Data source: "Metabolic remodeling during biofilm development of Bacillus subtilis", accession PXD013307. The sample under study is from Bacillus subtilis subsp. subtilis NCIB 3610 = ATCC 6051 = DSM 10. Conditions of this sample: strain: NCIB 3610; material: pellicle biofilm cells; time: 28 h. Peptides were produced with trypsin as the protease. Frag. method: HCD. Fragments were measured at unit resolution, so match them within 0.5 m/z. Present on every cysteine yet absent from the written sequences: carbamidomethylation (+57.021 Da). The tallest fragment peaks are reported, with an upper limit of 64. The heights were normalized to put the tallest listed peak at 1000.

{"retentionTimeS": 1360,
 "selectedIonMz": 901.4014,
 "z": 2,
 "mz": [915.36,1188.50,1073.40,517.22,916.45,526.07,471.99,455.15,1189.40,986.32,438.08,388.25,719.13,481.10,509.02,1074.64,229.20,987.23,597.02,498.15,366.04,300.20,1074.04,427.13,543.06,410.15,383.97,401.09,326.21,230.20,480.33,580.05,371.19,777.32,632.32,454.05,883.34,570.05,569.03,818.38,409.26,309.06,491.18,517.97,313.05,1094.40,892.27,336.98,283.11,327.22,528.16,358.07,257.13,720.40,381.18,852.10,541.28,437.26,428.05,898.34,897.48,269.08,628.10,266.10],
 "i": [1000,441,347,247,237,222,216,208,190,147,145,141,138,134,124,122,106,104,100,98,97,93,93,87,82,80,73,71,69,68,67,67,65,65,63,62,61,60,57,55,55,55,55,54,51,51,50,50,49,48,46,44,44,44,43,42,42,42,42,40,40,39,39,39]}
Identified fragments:
| m/z | ion |
|---|---|
| 388.25 | y3 +NVR |
| 517.22 | y4 +E |
| 632.32 | y5 +D |
| 719.13 | y6 +S |
| 818.38 | y7 +V |
| 915.36 | y8 +P |
| 986.32 | y9 +A |
| 1073.40 | y10 +S |
| 1188.50 | y11 +D |
| 401.09 | b4 |
| 471.99 | b5 +A |
| 543.06 | b6 +A |
| 257.13 | y2-NH3 |
| 371.19 | y3-NH3 |
| 897.48 | y8-H2O |
| 898.34 | y8-NH3 |
| 269.08 | b3-H2O |
| 383.97 | b4-NH3 |
| 454.05 | b5-H2O |
| 455.15 | b5-NH3 |
| 526.07 | b6-NH3 |
| 597.02 | b7-NH3 |
| 892.27 | p-H2O++ |
| 916.45 | y8 isotope |
| 987.23 | y9 isotope |
| 1189.40 | y11 isotope |
Top candidate: GDNNAAADSAPVSDENVR
Assignment confidence: 0.99
Mods: none; Elemental formula: C70H112N24O32; Calculated monoisotopic mass: 1800.7874 Da; Intensity explained: 63%; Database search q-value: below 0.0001; Measured neutral mass: 1800.788 Da; Order not fixed by the main ion series: G1-N4, N16-R18